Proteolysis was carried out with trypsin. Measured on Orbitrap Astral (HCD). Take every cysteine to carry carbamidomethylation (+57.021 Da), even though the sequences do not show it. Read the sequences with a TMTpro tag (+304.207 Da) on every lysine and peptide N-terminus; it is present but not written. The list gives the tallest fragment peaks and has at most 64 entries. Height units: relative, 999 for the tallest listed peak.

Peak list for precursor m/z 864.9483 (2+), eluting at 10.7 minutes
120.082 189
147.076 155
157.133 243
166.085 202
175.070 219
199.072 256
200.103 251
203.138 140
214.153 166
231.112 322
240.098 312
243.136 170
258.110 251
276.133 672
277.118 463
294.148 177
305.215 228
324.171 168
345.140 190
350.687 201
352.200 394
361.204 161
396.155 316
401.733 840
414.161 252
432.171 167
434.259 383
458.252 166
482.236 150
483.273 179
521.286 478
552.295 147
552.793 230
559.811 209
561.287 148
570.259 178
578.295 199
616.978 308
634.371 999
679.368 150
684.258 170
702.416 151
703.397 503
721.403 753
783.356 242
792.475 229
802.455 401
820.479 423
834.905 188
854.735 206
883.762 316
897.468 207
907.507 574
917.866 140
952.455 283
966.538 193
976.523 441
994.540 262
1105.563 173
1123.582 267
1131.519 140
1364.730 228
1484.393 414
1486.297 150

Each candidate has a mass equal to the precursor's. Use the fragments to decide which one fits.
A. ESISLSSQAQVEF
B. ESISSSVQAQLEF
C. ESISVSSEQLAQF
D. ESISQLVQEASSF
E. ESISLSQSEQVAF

C fits best. Count the b and y ions that match: 5 for A, 6 for B, 11 for C, 5 for D and 5 for E.

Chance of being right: 99%
Assigned peaks: 634.37 b3; 721.40 b4; 276.13 y2-H2O; 907.51 b6; 703.40 b4-H2O; 521.29 b2; 277.12 y2-NH3; 976.52 b7-H2O; 820.48 b5; 802.46 b5-H2O; 434.26 b1; 1123.58 b8; 994.54 b7; 792.48 a5; 1364.73 b10; 305.22 whole tag; 166.09 y1; 966.54 a7; 345.14 int SEQ; 120.08 imm(F); 294.15 y2; 1105.56 b8-H2O; 432.17 int SSEQ